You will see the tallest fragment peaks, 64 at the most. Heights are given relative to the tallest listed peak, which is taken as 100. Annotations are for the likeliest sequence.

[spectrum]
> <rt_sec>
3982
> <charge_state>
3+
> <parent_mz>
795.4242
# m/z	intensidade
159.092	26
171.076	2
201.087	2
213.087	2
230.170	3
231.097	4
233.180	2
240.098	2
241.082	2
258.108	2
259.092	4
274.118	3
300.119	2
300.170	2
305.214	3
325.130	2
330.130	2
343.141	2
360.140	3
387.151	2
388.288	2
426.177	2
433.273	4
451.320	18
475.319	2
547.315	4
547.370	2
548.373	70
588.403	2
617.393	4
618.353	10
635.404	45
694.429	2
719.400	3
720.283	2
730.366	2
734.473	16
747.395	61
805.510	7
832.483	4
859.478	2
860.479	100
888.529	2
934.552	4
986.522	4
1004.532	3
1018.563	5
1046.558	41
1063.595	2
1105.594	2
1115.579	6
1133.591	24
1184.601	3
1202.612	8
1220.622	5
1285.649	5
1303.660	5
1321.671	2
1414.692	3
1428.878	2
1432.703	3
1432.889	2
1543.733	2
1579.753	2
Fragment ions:
451.320,y1 +K[+304.2071]
548.373,y2 +P
635.404,y3 +S
734.473,y4 +V
805.510,y5 +A
934.552,y6 +E
1063.595,y7 +E
433.273,b1 +[+304.2071]-Q
547.315,b2 +N
618.353,b3 +A
747.395,b4 +E
860.479,b5 +I
1046.558,b6 +W
1133.591,b7 +S
1220.622,b8 +S
1321.671,b9 +T
1579.753,b11 +EE
617.393,y3-18
730.366,b4-17
1115.579,b7-18
1202.612,b8-18
1303.660,b9-18
1432.703,b10-18
719.400,a4
832.483,a5
1018.563,a6
1105.594,a7
201.087,AE internal
213.087,TE-18 internal
231.097,TE internal
241.082,EE-18 internal
259.092,EE internal
274.118,WS internal
300.170,IW internal
330.130,EEA internal
360.140,TEE internal
159.092,Imm-W
305.214,tag ion
Possible peptides:
- [+304.2071]-QNAEIWSSTEEAVSPK[+304.2071], probability 0.99
Monoisotopic mass: 2383.2516 Da
Bond coverage: 15 of 15
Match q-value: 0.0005
Source protein: Sorbin and SH3 domain-containing protein 2 (Sorbs2, O35413)
Organism: Rattus norvegicus
Precursor neutral mass: 2383.251 Da

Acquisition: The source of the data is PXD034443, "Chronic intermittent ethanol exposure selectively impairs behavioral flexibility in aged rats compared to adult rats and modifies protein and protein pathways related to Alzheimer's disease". The sample was obtained from Rattus norvegicus. Conditions of this sample: material: hippocampus; time: aged (70 weeks old at start); tmt mix: ethanol gavage and water gavage rats; fraction: 19. Proteins were digested with trypsin. MS/MS acquired on Q Exactive HF.